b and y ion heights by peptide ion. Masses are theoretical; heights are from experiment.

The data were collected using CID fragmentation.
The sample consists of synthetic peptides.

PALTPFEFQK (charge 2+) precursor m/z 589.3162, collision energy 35
mz 169.097, rel_int 4, id b2
mz 282.181, rel_int 14, id b3
mz 383.229, rel_int 24, id b4
mz 398.205, rel_int 3, id y6(2+)
mz 422.240, rel_int 5, id y3
mz 448.729, rel_int 2, id y7(2+)
mz 480.282, rel_int 2, id b5
mz 505.271, rel_int 1, id y8(2+)
mz 540.790, rel_int 2, id y9(2+)
mz 551.282, rel_int 6, id y4
mz 627.350, rel_int 1, id b6
mz 698.351, rel_int 3, id y5
mz 756.393, rel_int 4, id b7
mz 795.404, rel_int 100, id y6
mz 896.451, rel_int 45, id y7
mz 903.461, rel_int 1, id b8
mz 1009.535, rel_int 37, id y8
mz 1031.520, rel_int 5, id b9
mz 1080.572, rel_int 10, id y9

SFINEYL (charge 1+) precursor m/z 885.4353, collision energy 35
mz 295.165, rel_int 2, id y2
mz 348.192, rel_int 1, id b3
mz 462.235, rel_int 4, id b4
mz 538.251, rel_int 9, id y4
mz 591.277, rel_int 53, id b5
mz 651.335, rel_int 9, id y5
mz 754.341, rel_int 100, id b6

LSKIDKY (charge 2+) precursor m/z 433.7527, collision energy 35
mz 182.081, rel_int 32, id y1
mz 201.123, rel_int 13, id b2
mz 310.176, rel_int 20, id y2
mz 329.218, rel_int 10, id b3
mz 333.695, rel_int 50, id y5(2+)
mz 343.216, rel_int 13, id b6(2+)
mz 377.211, rel_int 40, id y6(2+)
mz 425.203, rel_int 100, id y3
mz 442.302, rel_int 13, id b4
mz 538.287, rel_int 37, id y4
mz 557.329, rel_int 29, id b5
mz 666.382, rel_int 38, id y5
mz 685.424, rel_int 42, id b6
mz 753.414, rel_int 25, id y6

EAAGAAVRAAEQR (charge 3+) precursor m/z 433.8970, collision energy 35
mz 415.236, rel_int 31, id y7(2+)
mz 450.754, rel_int 100, id y8(2+)
mz 486.273, rel_int 30, id y9(2+)
mz 503.257, rel_int 4, id y4
mz 514.783, rel_int 47, id y10(2+)
mz 550.302, rel_int 17, id y11(2+)
mz 574.294, rel_int 3, id y5

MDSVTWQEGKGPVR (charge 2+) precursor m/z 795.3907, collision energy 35
mz 247.075, rel_int 2, id b2
mz 334.107, rel_int 5, id b3
mz 371.240, rel_int 4, id y3
mz 371.714, rel_int 2, id y7(2+)
mz 428.262, rel_int 34, id y4
mz 433.175, rel_int 2, id b4
mz 435.743, rel_int 1, id y8(2+)
mz 528.783, rel_int 8, id y9(2+)
mz 534.223, rel_int 3, id b5
mz 556.357, rel_int 6, id y5
mz 579.307, rel_int 27, id y10(2+)
mz 610.274, rel_int 2, id b11(2+)
mz 613.378, rel_int 31, id y6
mz 628.841, rel_int 2, id y11(2+)
mz 672.357, rel_int 100, id y12(2+)
mz 720.302, rel_int 5, id b6
mz 729.870, rel_int 2, id y13(2+)
mz 742.421, rel_int 23, id y7
mz 848.361, rel_int 2, id b7
mz 870.479, rel_int 23, id y8
mz 977.403, rel_int 2, id b8
mz 1034.425, rel_int 1, id b9
mz 1056.558, rel_int 17, id y9
mz 1157.606, rel_int 18, id y10
mz 1162.520, rel_int 3, id b10
mz 1219.541, rel_int 1, id b11
mz 1256.675, rel_int 1, id y11

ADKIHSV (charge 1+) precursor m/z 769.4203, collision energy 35
mz 315.166, rel_int 2, id b3
mz 342.177, rel_int 46, id y3
mz 428.250, rel_int 7, id b4
mz 455.261, rel_int 12, id y4
mz 565.309, rel_int 100, id b5
mz 583.356, rel_int 45, id y5
mz 652.341, rel_int 56, id b6
mz 698.383, rel_int 2, id y6

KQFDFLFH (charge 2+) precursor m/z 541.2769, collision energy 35
mz 156.077, rel_int 20, id y1
mz 257.161, rel_int 8, id b2
mz 303.145, rel_int 31, id y2
mz 339.666, rel_int 2, id y5(2+)
mz 390.208, rel_int 2, id b6(2+)
mz 404.229, rel_int 8, id b3
mz 413.200, rel_int 4, id y6(2+)
mz 416.229, rel_int 15, id y3
mz 463.742, rel_int 4, id b7(2+)
mz 477.229, rel_int 12, id y7(2+)
mz 519.256, rel_int 47, id b4
mz 563.298, rel_int 43, id y4
mz 666.325, rel_int 9, id b5
mz 678.325, rel_int 24, id y5
mz 779.409, rel_int 26, id b6
mz 825.393, rel_int 76, id y6
mz 926.477, rel_int 100, id b7
mz 953.452, rel_int 73, id y7

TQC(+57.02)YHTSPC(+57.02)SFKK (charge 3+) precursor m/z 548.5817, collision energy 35
mz 230.114, rel_int 10, id b2
mz 345.637, rel_int 1, id b5(2+)
mz 383.699, rel_int 9, id y6(2+)
mz 390.144, rel_int 2, id b3
mz 396.161, rel_int 2, id b6(2+)
mz 422.276, rel_int 3, id y3
mz 427.215, rel_int 2, id y7(2+)
mz 439.677, rel_int 2, id b7(2+)
mz 477.739, rel_int 4, id y8(2+)
mz 509.308, rel_int 10, id y4
mz 627.800, rel_int 10, id y10(2+)
mz 669.339, rel_int 2, id y5
mz 690.266, rel_int 6, id b5
mz 707.816, rel_int 100, id y11(2+)
mz 749.316, rel_int 3, id b12(2+)
mz 766.392, rel_int 11, id y6
mz 771.845, rel_int 5, id y12(2+)
mz 853.424, rel_int 3, id y7
mz 878.346, rel_int 3, id b7
mz 954.471, rel_int 2, id y8

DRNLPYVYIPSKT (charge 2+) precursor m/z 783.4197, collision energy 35
mz 248.160, rel_int 1, id y2
mz 432.245, rel_int 27, id y4
mz 499.262, rel_int 3, id b4
mz 511.259, rel_int 2, id b8(2+)
mz 545.329, rel_int 5, id y5
mz 567.801, rel_int 1, id b9(2+)
mz 708.393, rel_int 5, id y6
mz 725.906, rel_int 20, id y12(2+)
mz 759.378, rel_int 3, id b6
mz 807.461, rel_int 1, id y7
mz 858.447, rel_int 13, id b7
mz 1021.510, rel_int 16, id b8
mz 1067.577, rel_int 4, id y9
mz 1134.594, rel_int 100, id b9
mz 1318.679, rel_int 4, id b11

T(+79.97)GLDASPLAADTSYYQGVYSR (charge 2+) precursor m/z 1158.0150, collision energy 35
mz 352.127, rel_int 2, id b3
mz 425.214, rel_int 54, id y3
mz 467.154, rel_int 5, id b4
mz 524.283, rel_int 11, id y4
mz 538.191, rel_int 6, id b5
mz 581.304, rel_int 59, id y5
mz 612.288, rel_int 2, id y10(2+)
mz 625.223, rel_int 9, id b6
mz 669.802, rel_int 2, id y11(2+)
mz 705.320, rel_int 1, id y12(2+)
mz 709.363, rel_int 48, id y6
mz 722.276, rel_int 2, id b7
mz 740.839, rel_int 3, id y13(2+)
mz 797.381, rel_int 1, id y14(2+)
mz 835.360, rel_int 6, id b8
mz 845.907, rel_int 33, id y15(2+)
mz 872.426, rel_int 76, id y7
mz 889.423, rel_int 19, id y16(2+)
mz 906.397, rel_int 9, id b9
mz 924.942, rel_int 6, id y17(2+)
mz 977.434, rel_int 11, id b10
mz 982.455, rel_int 50, id y18(2+)
mz 1035.489, rel_int 47, id y8
mz 1038.997, rel_int 5, id y19(2+)
mz 1067.508, rel_int 7, id y20(2+)
mz 1092.461, rel_int 25, id b11
mz 1122.521, rel_int 45, id y9
mz 1193.509, rel_int 2, id b12
mz 1223.569, rel_int 53, id y10
mz 1280.541, rel_int 2, id b13
mz 1338.596, rel_int 81, id y11
mz 1409.633, rel_int 98, id y12
mz 1443.604, rel_int 5, id b14
mz 1480.670, rel_int 65, id y13
mz 1593.754, rel_int 9, id y14
mz 1606.667, rel_int 5, id b15
mz 1690.807, rel_int 100, id y15
mz 1734.726, rel_int 6, id b16
mz 1777.839, rel_int 36, id y16
mz 1848.876, rel_int 9, id y17
mz 1890.816, rel_int 12, id b18
mz 1963.903, rel_int 8, id y18

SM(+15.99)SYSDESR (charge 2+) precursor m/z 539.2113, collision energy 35
mz 175.119, rel_int 10, id y1
mz 235.075, rel_int 30, id b2
mz 262.151, rel_int 15, id y2
mz 322.107, rel_int 8, id b3
mz 378.662, rel_int 3, id y6(2+)
mz 391.194, rel_int 10, id y3
mz 422.178, rel_int 3, id y7(2+)
mz 485.170, rel_int 18, id b4
mz 495.695, rel_int 20, id y8(2+)
mz 506.221, rel_int 18, id y4
mz 572.202, rel_int 10, id b5
mz 593.253, rel_int 30, id y5
mz 687.229, rel_int 10, id b6
mz 756.316, rel_int 21, id y6
mz 816.272, rel_int 5, id b7
mz 843.348, rel_int 100, id y7
mz 903.304, rel_int 5, id b8

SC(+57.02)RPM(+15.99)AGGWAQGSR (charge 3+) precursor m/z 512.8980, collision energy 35
mz 175.119, rel_int 4, id y1
mz 224.119, rel_int 4, id y4(2+)
mz 248.070, rel_int 6, id b2
mz 251.116, rel_int 3, id b4(2+)
mz 259.638, rel_int 15, id y5(2+)
mz 262.151, rel_int 5, id y2
mz 319.172, rel_int 55, id y3
mz 324.633, rel_int 13, id b5(2+)
mz 352.677, rel_int 17, id y6(2+)
mz 360.152, rel_int 10, id b6(2+)
mz 381.188, rel_int 8, id y7(2+)
mz 388.663, rel_int 39, id b7(2+)
mz 404.171, rel_int 21, id b3
mz 409.699, rel_int 9, id y8(2+)
mz 417.173, rel_int 31, id b8(2+)
mz 445.217, rel_int 8, id y9(2+)
mz 447.231, rel_int 95, id y4
mz 501.224, rel_int 76, id b4
mz 518.268, rel_int 61, id y5
mz 545.732, rel_int 100, id b10(2+)
mz 567.261, rel_int 27, id y11(2+)
mz 609.761, rel_int 46, id b11(2+)
mz 638.271, rel_int 4, id b12(2+)
mz 645.312, rel_int 57, id y12(2+)
mz 648.259, rel_int 15, id b5
mz 681.788, rel_int 4, id b13(2+)
mz 704.347, rel_int 23, id y6
mz 719.296, rel_int 12, id b6
mz 725.327, rel_int 6, id y13(2+)
mz 761.369, rel_int 27, id y7
mz 776.318, rel_int 19, id b7
mz 818.390, rel_int 12, id y8
mz 833.339, rel_int 24, id b8
mz 889.427, rel_int 7, id y9
mz 1019.419, rel_int 10, id b9
mz 1090.456, rel_int 3, id b10